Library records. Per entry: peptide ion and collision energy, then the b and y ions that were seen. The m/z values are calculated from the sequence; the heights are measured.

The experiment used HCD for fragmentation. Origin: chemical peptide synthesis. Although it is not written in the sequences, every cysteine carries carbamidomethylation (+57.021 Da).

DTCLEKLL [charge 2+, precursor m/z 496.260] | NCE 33
(132.102,100%) "y1",(217.082,31%) "b2",(245.186,20%) "y2",(373.281,29%) "y3",(377.113,24%) "b3"
(388.223,25%) "y6++",(430.713,2%) "b7++",(438.747,3%) "y7++",(490.197,12%) "b4",(502.324,29%) "y4"
(615.408,25%) "y5",(619.239,18%) "b5",(747.334,3%) "b6",(775.438,23%) "y6",(860.418,16%) "b7"

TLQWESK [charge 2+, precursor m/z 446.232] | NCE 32
(147.113,18%) "y1",(215.139,51%) "b2",(234.145,100%) "y2",(339.166,1%) "y5++",(343.198,7%) "b3"
(363.187,32%) "y3",(395.708,4%) "y6++",(549.267,83%) "y4",(677.325,96%) "y5",(790.409,18%) "y6"

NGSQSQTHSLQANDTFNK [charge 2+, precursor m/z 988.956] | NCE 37
(147.113,21%) "y1",(172.072,43%) "b2",(259.104,16%) "b3",(261.156,100%) "y2",(408.224,36%) "y3"
(474.194,16%) "b5",(509.272,39%) "y4",(624.299,13%) "y5",(738.342,21%) "y6",(809.379,22%) "y7"
(840.359,19%) "b8",(927.391,19%) "b9",(1040.476,18%) "b10",(1050.521,12%) "y9",(1137.553,31%) "y10"
(1168.534,18%) "b11",(1274.612,17%) "y11"

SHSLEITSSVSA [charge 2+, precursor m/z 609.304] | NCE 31
(177.087,100%) "y2",(225.098,21%) "b2",(276.155,4%) "y3",(312.130,11%) "b3",(334.174,5%) "b6++"
(384.698,50%) "b7++",(425.214,7%) "b4",(450.219,1%) "y5",(521.264,2%) "b10++",(551.267,2%) "y6"
(554.257,50%) "b5",(564.780,7%) "b11++",(664.351,1%) "y7",(667.341,80%) "b6",(768.389,30%) "b7"
(855.421,14%) "b8",(942.453,22%) "b9",(1041.521,8%) "b10"

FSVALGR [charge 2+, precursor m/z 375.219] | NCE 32
(175.119,30%) "y1",(232.140,13%) "y2",(235.108,22%) "b2",(345.224,30%) "y3",(416.262,100%) "y4"
(515.330,84%) "y5",(602.362,89%) "y6"

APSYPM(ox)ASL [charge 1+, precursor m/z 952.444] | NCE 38
(132.102,4%) "y1",(169.097,70%) "b2",(219.134,28%) "y2",(256.129,98%) "b3",(290.171,13%) "y3"
(419.193,34%) "b4",(437.206,24%) "y4",(516.245,21%) "b5",(534.259,100%) "y5",(663.281,6%) "b6"
(697.323,4%) "y6"

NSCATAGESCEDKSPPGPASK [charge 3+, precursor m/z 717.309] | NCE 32
(147.113,5%) "y1",(202.082,31%) "b2",(234.145,14%) "y2",(327.184,5%) "y7++",(362.113,32%) "b3"
(402.235,12%) "y4",(433.150,4%) "b4",(459.256,11%) "y5",(492.261,3%) "y10++",(556.309,23%) "y6"
(636.798,8%) "y12++",(653.362,100%) "y7",(680.314,28%) "y13++",(740.394,28%) "y8",(744.835,10%) "y14++"
(773.346,93%) "y15++",(808.865,83%) "y16++",(859.388,96%) "y17++",(868.489,14%) "y9",(894.907,84%) "y18++"
(974.922,38%) "y19++",(983.516,14%) "y10",(1018.438,6%) "y20++",(1112.558,10%) "y11",(1272.589,6%) "y12"
(1359.621,11%) "y13",(1545.685,6%) "y15"

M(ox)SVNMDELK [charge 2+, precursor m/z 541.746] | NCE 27
(147.113,22%) "y1",(235.075,46%) "b2",(260.197,25%) "y2",(334.143,37%) "b3",(375.179,4%) "y6++"
(389.239,12%) "y3",(424.713,3%) "y7++",(448.186,5%) "b4",(504.266,23%) "y4",(579.227,5%) "b5"
(635.307,32%) "y5",(694.253,3%) "b6",(749.350,100%) "y6",(823.296,5%) "b7",(848.418,58%) "y7"
(935.450,34%) "y8"

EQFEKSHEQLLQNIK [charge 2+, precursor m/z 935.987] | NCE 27
(147.113,5%) "y1",(258.108,28%) "b2",(260.197,12%) "y2",(374.240,48%) "y3",(405.177,4%) "b3"
(502.298,45%) "y4",(534.219,16%) "b4",(615.382,35%) "y5",(662.314,14%) "b5",(669.380,24%) "y11++"
(728.466,19%) "y6",(733.902,16%) "y12++",(749.346,32%) "b6",(806.392,55%) "b13++",(807.436,69%) "y13++"
(856.525,28%) "y7",(862.934,100%) "b14++",(871.465,27%) "y14++",(886.405,15%) "b7",(985.568,36%) "y8"
(1015.448,21%) "b8",(1122.627,47%) "y9",(1143.506,16%) "b9",(1209.659,76%) "y10",(1256.591,17%) "b10"
(1337.754,20%) "y11",(1369.675,27%) "b11",(1497.733,12%) "b12"

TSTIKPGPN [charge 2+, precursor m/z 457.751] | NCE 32
(133.061,5%) "y1",(189.087,19%) "b2",(230.114,22%) "y2",(287.135,12%) "y3",(384.188,100%) "y4"
(512.283,47%) "y5",(625.367,31%) "y6",(628.366,8%) "b6",(726.414,26%) "y7",(813.446,11%) "y8"

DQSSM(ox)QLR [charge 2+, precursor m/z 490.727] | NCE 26
(175.119,13%) "y1",(244.093,39%) "b2",(288.203,7%) "y2",(331.125,6%) "b3",(369.184,1%) "y6++"
(416.262,8%) "y3",(563.297,8%) "y4",(650.329,28%) "y5",(737.361,100%) "y6"